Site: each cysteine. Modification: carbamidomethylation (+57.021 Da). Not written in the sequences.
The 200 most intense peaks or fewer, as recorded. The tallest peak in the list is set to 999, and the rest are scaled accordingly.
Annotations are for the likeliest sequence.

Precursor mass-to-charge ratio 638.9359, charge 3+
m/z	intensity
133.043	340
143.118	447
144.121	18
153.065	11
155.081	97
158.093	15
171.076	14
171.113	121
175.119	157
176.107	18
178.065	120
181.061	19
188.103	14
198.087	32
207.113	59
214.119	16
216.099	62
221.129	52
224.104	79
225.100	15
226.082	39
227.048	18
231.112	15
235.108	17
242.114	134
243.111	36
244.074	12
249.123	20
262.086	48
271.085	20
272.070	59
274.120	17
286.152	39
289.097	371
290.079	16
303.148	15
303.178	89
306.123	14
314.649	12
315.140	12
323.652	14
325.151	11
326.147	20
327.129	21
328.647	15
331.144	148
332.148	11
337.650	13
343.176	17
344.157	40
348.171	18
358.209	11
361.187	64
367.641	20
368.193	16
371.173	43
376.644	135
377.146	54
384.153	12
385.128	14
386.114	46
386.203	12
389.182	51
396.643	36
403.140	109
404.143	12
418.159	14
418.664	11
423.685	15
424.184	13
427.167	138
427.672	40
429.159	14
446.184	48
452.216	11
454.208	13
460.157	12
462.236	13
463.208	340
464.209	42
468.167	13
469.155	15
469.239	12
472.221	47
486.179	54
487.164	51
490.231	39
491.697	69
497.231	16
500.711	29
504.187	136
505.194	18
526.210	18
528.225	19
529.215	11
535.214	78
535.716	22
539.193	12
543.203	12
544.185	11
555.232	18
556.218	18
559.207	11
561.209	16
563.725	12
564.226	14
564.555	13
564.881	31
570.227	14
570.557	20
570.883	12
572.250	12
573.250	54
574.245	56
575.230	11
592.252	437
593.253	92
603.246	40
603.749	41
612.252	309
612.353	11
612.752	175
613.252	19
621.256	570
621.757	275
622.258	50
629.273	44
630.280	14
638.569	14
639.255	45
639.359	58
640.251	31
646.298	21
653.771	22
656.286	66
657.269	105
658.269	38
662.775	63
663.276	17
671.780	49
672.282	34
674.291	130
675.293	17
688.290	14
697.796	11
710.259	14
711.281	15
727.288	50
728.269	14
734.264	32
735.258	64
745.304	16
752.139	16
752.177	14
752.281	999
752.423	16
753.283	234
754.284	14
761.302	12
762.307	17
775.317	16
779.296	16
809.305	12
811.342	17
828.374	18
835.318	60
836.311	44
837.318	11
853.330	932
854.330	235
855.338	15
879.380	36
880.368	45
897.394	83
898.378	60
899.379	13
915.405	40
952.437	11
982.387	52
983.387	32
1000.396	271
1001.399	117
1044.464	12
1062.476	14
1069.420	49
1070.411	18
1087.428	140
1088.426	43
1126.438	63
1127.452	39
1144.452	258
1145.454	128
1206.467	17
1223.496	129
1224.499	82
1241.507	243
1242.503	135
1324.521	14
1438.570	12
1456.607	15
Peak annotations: 133.043 immonium C(cam), 143.118 a2, 144.121 a2 13C, 155.081 internal PG, 158.093 y1-NH3, 171.113 b2, 175.119 y1, 188.103 internal NT-CO, 198.087 internal NT-H2O, 207.113 internal SF-CO, 216.099 internal NT, 221.129 internal FT-CO, 224.104 internal PGS-H2O, 231.112 internal FT-H2O, 235.108 internal SF, 242.114 internal PGS, 243.111 internal QN, 244.074 internal TC-H2O, 249.123 internal FT, 262.086 internal TC, 272.070 internal CE-H2O, 274.120 internal IC, 286.152 y2-NH3, 289.097 internal CQ, 290.079 internal CE, 303.148 a3, 303.178 y2, 326.147 internal QNT-H2O, 331.144 b3, 332.148 b3 13C, 344.157 internal QNT, 367.641 y5-H2O(2+), 376.644 y5(2+), 377.146 y5(2+) 13C, 389.182 internal PGSF, 403.140 internal CQN, 404.143 internal CQN 13C, 418.159 y6-H2O(2+), 418.664 y6-H2O(2+) 13C, 427.167 y6(2+), 427.672 y6(2+) 13C, 446.184 y3-NH3, 463.208 y3, 464.209 y3 13C, 490.231 internal PGSFT, 491.697 y7-H2O(2+), 504.187 internal CQNT, 505.194 internal CQNT 13C, 535.214 y8-H2O(2+), 535.716 y8-H2O(2+) 13C, 555.232 b5-H2O, 556.218 b5-NH3, 563.725 y9-H2O(2+), 564.226 y9-H2O(2+) 13C, 573.250 b5, 574.245 y4-H2O, 575.230 y4-NH3, 592.252 y4, 593.253 y4 13C, 612.252 y10-H2O(2+), 612.752 y10-H2O(2+) 13C, 613.252 y10-H2O(2+) 13C2, 621.256 y10(2+), 621.757 y10(2+) 13C, 622.258 y10(2+) 13C2, 646.298 a6, 656.286 b6-H2O, 657.269 b6-NH3, 658.269 b6-NH3 13C, 662.775 y11-H2O(2+), 663.276 y11-H2O(2+) 13C, 671.780 y11(2+), 672.282 y11(2+) 13C, 674.291 b6, 675.293 b6 13C, 735.258 y5-NH3, 752.281 y5, 753.283 y5 13C, 754.284 y5 13C2, 811.342 b8-NH3, 828.374 b8, 835.318 y6-H2O, 836.311 y6-NH3, 837.318 y6-NH3 13C, 853.330 y6, 854.330 y6 13C, 855.338 y6 13C2, 897.394 b9-H2O, 898.378 b9-NH3, 899.379 b9-NH3 13C, 915.405 b9, 982.387 y7-H2O, 983.387 y7-H2O 13C, 1000.396 y7, 1001.399 y7 13C, 1044.464 b10-H2O, 1062.476 b10, 1069.420 y8-H2O, 1087.428 y8, 1088.426 y8 13C, 1126.438 y9-H2O, 1144.452 y9, 1145.454 y9 13C, 1223.496 y10-H2O, 1224.499 y10-H2O 13C, 1241.507 y10, 1242.503 y10 13C, 1456.607 y12
Top candidate: GICQNTPGSFTCECQR (confident, 99%)
Modified residues: only the fixed ones | Theoretical neutral mass: 1913.7819 Da | Intensity explained: 85% | Cleavages seen: 14 of 15

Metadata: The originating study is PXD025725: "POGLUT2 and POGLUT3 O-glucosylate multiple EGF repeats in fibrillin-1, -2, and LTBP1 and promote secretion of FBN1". The sample is from Homo sapiens. Sample details: strain: HEK293T; material: recombinant protein purified from conditioned medium; genotype: wild type; protein: FBN1 C-terminal fragment. The proteins were cleaved with trypsin. For these measurements the instrument was Q Exactive and fragmentation was done by HCD.